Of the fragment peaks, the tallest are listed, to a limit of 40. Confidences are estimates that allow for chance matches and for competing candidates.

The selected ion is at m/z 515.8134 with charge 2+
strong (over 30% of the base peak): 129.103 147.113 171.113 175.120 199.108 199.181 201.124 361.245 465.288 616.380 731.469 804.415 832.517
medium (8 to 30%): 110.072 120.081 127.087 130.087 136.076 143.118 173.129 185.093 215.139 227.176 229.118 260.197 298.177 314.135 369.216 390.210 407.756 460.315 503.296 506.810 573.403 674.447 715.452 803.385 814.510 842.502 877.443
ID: TPTGTLVTIK 0.99
Modifications: none | Monoisotopic mass: 1029.6070 Da | Precursor mass error: +5.1 ppm | Intensity explained: 61% | Source protein: STE20-related kinase adapter protein beta (STRADB, Q9C0K7) | Organism: Homo sapiens
Assignments: 147.113 (y1), 260.197 (y2), 361.245 (y3), 460.315 (y4), 573.403 (y5), 674.447 (y6), 731.469 (y7), 832.517 (y8), 465.288 (y9(2+)), 199.108 (b2), 129.103 (y1-H2O), 130.087 (y1-NH3), 814.510 (y8-H2O), 407.756 (y8-H2O(2+)), 171.113 (a2), 506.810 (p-H2O(2+)), 173.129 (int. VT-CO), 201.124 (int. VT), 215.139 (int. TL)

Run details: The analysed material came from Homo sapiens. These are HCD spectra.